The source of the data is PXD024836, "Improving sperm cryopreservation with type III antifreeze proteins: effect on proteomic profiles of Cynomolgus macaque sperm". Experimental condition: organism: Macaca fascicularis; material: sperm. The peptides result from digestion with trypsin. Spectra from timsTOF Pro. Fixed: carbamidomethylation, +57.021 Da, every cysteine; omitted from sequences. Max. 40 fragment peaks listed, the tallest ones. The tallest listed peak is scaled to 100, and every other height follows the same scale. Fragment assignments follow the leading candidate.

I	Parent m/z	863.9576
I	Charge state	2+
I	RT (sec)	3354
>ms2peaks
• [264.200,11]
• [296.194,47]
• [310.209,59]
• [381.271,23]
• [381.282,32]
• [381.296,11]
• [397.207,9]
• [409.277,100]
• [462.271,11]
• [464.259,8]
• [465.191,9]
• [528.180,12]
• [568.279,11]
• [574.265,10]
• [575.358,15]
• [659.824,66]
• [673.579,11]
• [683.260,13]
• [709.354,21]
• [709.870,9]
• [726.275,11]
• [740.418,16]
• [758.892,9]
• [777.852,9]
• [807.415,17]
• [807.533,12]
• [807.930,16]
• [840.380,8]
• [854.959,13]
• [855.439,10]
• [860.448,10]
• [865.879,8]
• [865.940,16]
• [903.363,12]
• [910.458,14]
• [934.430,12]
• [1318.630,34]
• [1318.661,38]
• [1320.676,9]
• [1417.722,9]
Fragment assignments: y4 at 462.271, y5 at 575.358, y12 at 1318.661, y12(2+) at 659.824, y13 at 1417.722, y13(2+) at 709.354, y14(2+) at 758.892, y15(2+) at 807.415, b3 at 310.209, b4 at 409.277, y10-NH3(2+) at 574.265, a4 at 381.282, prec-H2O(2+) at 854.959, prec-NH3(2+) at 855.439, internal-PVV at 296.194
Candidates:
1) LPVVPGEEETTILMAK | highly likely, 90%
Modifications: none | Chemical formula: C77H131N17O25S | Calculated mass: 1725.9223 Da | Share of listed intensity explained: 59% | Backbone bonds with an ion: 6 of 15 | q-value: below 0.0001